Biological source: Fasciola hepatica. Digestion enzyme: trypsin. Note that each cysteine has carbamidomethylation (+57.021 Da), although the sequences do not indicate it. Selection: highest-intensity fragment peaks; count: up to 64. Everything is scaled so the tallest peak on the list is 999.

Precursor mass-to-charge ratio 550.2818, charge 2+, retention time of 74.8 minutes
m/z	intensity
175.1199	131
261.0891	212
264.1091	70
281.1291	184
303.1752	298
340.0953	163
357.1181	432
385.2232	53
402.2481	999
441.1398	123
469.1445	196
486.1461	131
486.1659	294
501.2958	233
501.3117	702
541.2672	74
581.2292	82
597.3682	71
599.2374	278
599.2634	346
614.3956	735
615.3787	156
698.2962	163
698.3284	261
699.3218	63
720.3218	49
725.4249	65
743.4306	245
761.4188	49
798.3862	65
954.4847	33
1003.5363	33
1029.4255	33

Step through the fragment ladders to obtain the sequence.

For the precursor at m/z 550.2818 in charge state 2+, the neutral mass is 1098.549 Da.

y ladder from the C-terminus, baseline water + proton = 19.018:
y1 175.1199: +156.1021 = R
y2 303.1752: +128.0553 = Q
y3 402.2481: +99.0729 = V
y4 501.3117: +99.0636 = V
y5 614.3956: +113.0839 = L/I
y6 743.4306: +129.0350 = E
Last y ion to MH+: 356.13 = a gap (residues unknown)

For the b series, read from the N-terminus and start from a proton (1.007):
b ion 357.1181: +356.1108 = a gap (residues unknown)
b ion 486.1659: +129.0478 = E
b ion 599.2374: +113.0715 = L/I

Together the steps give [356.1108]ELVVQR, with each open stretch written as its mass. Any L could be I.

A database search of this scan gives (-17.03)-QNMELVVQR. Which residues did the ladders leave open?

- (-17.03)-QNM: calculated 356.115, observed 356.1108
Its calculated mass is 1098.549 Da, and the precursor gives 1098.549.

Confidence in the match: high
Interpreted peaks: y3 402.2481, y5 614.3956, y4 501.3117, b3 357.1181, y2 303.1752, b4 486.1659, b5 599.2374, b6 698.3284, y6 743.4306, int(ME) 261.0891, b4-NH3 469.1445, b3-NH3 340.0953, y1 175.1199, b5-H2O 581.2292, precursor-H2O^2 541.2672, y5-NH3 597.3682, y6-H2O 725.4249, y3-NH3 385.2232